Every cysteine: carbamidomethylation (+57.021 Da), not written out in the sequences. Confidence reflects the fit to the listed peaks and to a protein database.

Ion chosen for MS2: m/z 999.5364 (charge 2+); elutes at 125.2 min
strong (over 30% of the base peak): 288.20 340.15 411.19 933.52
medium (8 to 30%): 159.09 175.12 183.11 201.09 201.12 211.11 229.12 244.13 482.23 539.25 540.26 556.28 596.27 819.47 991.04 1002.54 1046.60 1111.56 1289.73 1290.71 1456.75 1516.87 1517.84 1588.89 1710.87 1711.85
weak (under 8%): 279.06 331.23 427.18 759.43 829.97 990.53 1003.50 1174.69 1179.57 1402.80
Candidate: (pyro)-QVEAAGGIDKINGFVLDLR - 99%
Chemical formula: C89H144N24O28 | Precursor error: +0.0 ppm | Cleavages seen: 13 of 18 | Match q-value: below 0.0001 | Measured neutral mass: 1997.058 Da
Assigned peaks: 175.12 = y_1, 183.11 = a_2, 201.09 = int EA, 201.12 = int VE-28, 211.11 = b_2, 229.12 = int VE, 244.13 = int DK, 288.20 = y_2, 340.15 = b_3, 411.19 = b_4, 482.23 = b_5, 539.25 = b_6, 596.27 = b_7, 819.47 = y_7, 829.97 = y_16^2, 933.52 = y_8, 990.53 = precursor-18^2, 1046.60 = y_9, 1174.69 = y_10, 1289.73 = y_11, 1402.80 = y_12, 1710.87 = b_17

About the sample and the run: The study's record names Alteromonas macleodii and Ruegeria pomeroyi DSS-3. Enzymatic digestion was performed using trypsin. Measured on Orbitrap Fusion.